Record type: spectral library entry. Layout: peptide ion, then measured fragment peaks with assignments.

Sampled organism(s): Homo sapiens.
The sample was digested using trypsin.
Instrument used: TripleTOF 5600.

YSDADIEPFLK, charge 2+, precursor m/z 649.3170
86.101 (41) imm. L/I
110.073 (15)
120.083 (21) imm. F
129.102 (15)
136.077 (86) imm. Y
178.086 (23)
201.131 (23)
223.112 (51) a2
228.137 (21)
229.122 (22)
245.135 (28)
251.104 (32) b2
258.149 (13)
260.203 (19) y2
263.146 (15)
274.118 (33)
324.112 (16)
346.183 (19)
348.120 (15) b3-H2O
358.227 (22)
366.119 (17)
366.141 (19) b3
407.271 (19) y3
423.165 (17)
437.181 (31)
475.234 (13)
494.207 (13)
504.305 (47)
504.326 (100) y4
508.214 (16)
549.244 (19)
600.272 (13)
607.300 (17)
615.333 (21)
615.365 (30) y5-H2O
617.274 (15)
620.272 (13)
633.369 (44) y5
639.323 (26)
737.362 (14)
746.448 (37) y6
753.348 (17)
753.836 (28)
808.418 (20)
861.458 (40)
861.482 (36) y7
865.433 (13)
866.414 (20)
885.387 (15)
929.393 (13)
932.476 (17)
932.544 (18)
957.562 (38)
1000.444 (26)
1047.504 (32)
1047.537 (54) y9
1047.574 (32)
1097.490 (18)
1134.542 (28)
1134.587 (58) y10
1170.616 (19)
Confidence: firm, 99%